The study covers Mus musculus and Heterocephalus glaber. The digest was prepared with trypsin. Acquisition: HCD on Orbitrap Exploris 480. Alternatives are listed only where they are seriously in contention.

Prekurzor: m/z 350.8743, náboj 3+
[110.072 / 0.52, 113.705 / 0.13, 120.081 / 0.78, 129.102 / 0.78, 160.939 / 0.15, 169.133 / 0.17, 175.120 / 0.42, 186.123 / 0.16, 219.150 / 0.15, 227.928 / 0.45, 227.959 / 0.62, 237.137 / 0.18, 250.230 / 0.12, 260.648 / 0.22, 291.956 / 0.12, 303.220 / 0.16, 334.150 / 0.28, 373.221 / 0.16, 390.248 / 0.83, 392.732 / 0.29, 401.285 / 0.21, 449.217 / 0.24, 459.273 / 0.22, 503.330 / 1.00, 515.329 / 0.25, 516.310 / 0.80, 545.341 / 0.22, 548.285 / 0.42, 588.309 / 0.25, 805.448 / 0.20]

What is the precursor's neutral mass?
Take the m/z, subtract 1.00728, multiply what remains by 3, and you get 1049.601 Da.

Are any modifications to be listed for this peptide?
None to report.

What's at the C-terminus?
Arginine, written R.

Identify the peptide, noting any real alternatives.
HVDPVISKR, 99%

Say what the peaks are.
mz,ion
503.330,y4+
390.248,y3+
110.072,immonium H
175.120,y1+
548.285,b5+
334.150,b3-H2O+
449.217,b4+
237.137,b2+
303.220,y2+
373.221,y3-NH3+

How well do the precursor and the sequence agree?
theoretical_mz=350.8733; error=+2.7 ppm.

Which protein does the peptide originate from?
Ensconsin (Map7, O88735, Mus musculus), residues 190 to 198; number of other genes with the same peptide: 2.

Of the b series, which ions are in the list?
b2, b4 and b5.